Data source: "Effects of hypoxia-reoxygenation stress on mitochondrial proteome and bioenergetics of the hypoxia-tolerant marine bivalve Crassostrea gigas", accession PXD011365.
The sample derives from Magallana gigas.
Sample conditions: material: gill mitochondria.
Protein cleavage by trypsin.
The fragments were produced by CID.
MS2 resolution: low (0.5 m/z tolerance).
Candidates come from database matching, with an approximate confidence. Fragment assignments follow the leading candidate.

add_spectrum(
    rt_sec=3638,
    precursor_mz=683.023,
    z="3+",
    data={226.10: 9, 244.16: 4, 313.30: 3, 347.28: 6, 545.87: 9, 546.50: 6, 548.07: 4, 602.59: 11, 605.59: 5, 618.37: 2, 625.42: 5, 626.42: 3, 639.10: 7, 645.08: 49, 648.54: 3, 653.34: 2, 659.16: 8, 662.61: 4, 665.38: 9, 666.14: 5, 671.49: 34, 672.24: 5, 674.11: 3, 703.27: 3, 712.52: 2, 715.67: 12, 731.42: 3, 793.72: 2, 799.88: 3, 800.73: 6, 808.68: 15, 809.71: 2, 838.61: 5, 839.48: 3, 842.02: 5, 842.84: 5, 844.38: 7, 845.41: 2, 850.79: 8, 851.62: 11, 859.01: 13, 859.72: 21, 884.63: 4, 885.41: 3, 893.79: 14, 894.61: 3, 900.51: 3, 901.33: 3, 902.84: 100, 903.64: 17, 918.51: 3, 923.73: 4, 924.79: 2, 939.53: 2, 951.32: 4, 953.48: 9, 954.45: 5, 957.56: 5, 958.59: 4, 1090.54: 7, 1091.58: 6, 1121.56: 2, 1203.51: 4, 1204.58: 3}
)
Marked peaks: 226.10 (b2-H2O); 244.16 (b2); 347.28 (y3); 545.87 (y9^2+); 602.59 (y10^2+); 618.37 (b5); 625.42 (y5); 626.42 (y5 M+1); 645.08 (y16^3+); 659.16 (y11^2+); 715.67 (y12^2+); 731.42 (b6); 808.68 (y13^2+); 844.38 (b7); 845.41 (b7 M+1); 859.01 (y14^2+); 893.79 (y15-H2O^2+ or y15-NH3^2+); 900.51 (b15^2+); 902.84 (y15^2+); 939.53 (b8-H2O); 953.48 (y8); 954.45 (y8 M+1); 957.56 (b8); 1090.54 (y9); 1091.58 (y9 M+1)
Candidates:
1. DKSTWLIIHDNVYDVTK [0.99]
Modified residues: none
Formula: C93H143N23O29
Calculated mass: 2046.0422 Da
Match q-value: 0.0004
Measured neutral mass: 2046.047 Da
Residues the ladder does not order: D10-V12, Y13-D14, T16-K17